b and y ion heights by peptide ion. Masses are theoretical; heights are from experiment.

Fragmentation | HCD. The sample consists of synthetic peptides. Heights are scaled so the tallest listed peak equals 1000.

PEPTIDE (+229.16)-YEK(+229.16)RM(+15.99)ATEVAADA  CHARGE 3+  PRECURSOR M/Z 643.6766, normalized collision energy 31
BEGIN PEAKS
205.082[1000] [y2]
276.119[167] [y3]
742.403[333] [b8++]
791.937[500] [b9++]
827.455[833] [b10++]
862.974[500] [b11++]
920.487[167] [b12++]
END PEAKS

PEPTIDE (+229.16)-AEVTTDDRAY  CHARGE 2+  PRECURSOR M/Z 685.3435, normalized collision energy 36
BEGIN PEAKS
182.081[110] [y1]
253.118[70] [y2]
301.207[160] [b1]
409.219[440] [y3]
430.250[380] [b2]
524.246[1000] [y4]
529.318[300] [b3]
559.288[240] [b8++]
594.807[60] [b9++]
630.366[230] [b4]
639.273[80] [y5]
731.414[110] [b5]
740.321[40] [y6]
841.369[90] [y7]
846.441[670] [b6]
940.437[160] [y8]
961.468[280] [b7]
1069.480[130] [y9]
END PEAKS

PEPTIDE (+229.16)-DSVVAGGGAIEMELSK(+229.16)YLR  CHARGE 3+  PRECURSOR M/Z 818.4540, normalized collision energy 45
BEGIN PEAKS
175.119[570] [y1]
288.203[80] [y2]
345.197[700] [b1]
432.229[940] [b2]
451.266[80] [y3]
504.824[40] [y6++]
531.298[1000] [b3]
630.366[800] [b4]
634.865[50] [y8++]
701.403[290] [b5]
758.425[120] [b6]
808.524[40] [y4]
815.446[160] [b7]
848.469[20] [y13++]
872.468[450] [b8]
895.556[80] [y5]
943.505[340] [b9]
1008.640[70] [y6]
1056.589[50] [b10]
1137.683[70] [y7]
1185.631[40] [b11]
1268.723[110] [y8]
1397.766[70] [y9]
1823.989[40] [y15]
END PEAKS

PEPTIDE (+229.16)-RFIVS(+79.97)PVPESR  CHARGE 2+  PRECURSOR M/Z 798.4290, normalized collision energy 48
BEGIN PEAKS
175.119[700] [y1]
262.151[1000] [y2]
386.271[380] [b1]
488.246[420] [y4]
533.340[140] [b2]
646.424[160] [b3]
684.367[220] [y6]
745.492[60] [b4]
END PEAKS

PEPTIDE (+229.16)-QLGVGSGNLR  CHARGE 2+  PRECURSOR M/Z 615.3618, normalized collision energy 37
BEGIN PEAKS
175.119[720] [y1]
288.203[100] [y2]
358.229[1000] [b1]
402.246[20] [y3]
459.267[50] [y4]
471.313[340] [b2]
528.334[520] [b3]
546.299[60] [y5]
603.321[260] [y6]
627.403[400] [b4]
684.424[250] [b5]
702.389[120] [y7]
759.411[610] [y8]
771.456[150] [b6]
828.478[220] [b7]
872.495[730] [y9]
942.521[510] [b8]
END PEAKS